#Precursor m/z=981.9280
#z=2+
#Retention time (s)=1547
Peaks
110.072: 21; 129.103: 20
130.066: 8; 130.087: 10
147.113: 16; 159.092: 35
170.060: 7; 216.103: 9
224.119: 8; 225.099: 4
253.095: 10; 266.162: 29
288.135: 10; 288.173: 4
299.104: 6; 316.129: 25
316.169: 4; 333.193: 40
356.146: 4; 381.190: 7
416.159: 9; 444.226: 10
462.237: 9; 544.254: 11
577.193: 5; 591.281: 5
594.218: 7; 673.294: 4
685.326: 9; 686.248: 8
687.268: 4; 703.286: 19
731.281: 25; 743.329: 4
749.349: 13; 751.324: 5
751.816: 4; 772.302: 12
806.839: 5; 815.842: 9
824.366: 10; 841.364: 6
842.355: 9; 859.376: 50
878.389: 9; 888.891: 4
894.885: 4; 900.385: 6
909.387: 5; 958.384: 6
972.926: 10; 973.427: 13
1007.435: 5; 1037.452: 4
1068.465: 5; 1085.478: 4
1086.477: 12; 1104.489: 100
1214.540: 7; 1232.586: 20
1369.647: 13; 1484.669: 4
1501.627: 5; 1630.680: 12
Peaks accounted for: 147.113: y_1, 333.193: y_2, 462.237: y_3, 591.281: y_4, 749.349: y_6, 878.389: y_7, 1007.435: y_8, 1104.489: y_9, 1232.586: y_10, 1369.647: y_11, 685.326: y_11²⁺, 1484.669: y_12, 824.366: y_13²⁺, 888.891: y_14²⁺, 316.129: b_2, 594.218: b_4, 731.281: b_5, 859.376: b_6, 1085.478: b_8, 1501.627: b_12, 751.324: b_12²⁺, 1630.680: b_13, 815.842: b_13²⁺, 129.103: y_1-H2O, 130.087: y_1-NH3, 316.169: y_2-NH3, 444.226: y_3-H2O, 1086.477: y_9-H2O, 841.364: b_6-H2O, 842.355: b_6-NH3, 806.839: b_13-H2O²⁺, 288.135: a_2, 703.286: a_5, 972.926: p-H2O²⁺, 973.427: p-NH3²⁺, 225.099: internal-DH-CO, 253.095: internal-DH, 266.162: internal-HK, 356.146: internal-PEE, 381.190: internal-DHK, 416.159: internal-YDH, 544.254: internal-YDHK, 110.072: H immonium, 159.092: W immonium
Proposed peptide: WEYDHKPEEGTEEWK [0.99]
Molecular formula: C89H119N21O30; Theoretical neutral mass: 1961.8432 Da; Mass error: -0.9 ppm; Matched intensity: 85%; Bonds covered: 13 of 14; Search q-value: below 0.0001

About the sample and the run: Peptides were generated by digestion with trypsin. The experiment used HCD for fragmentation.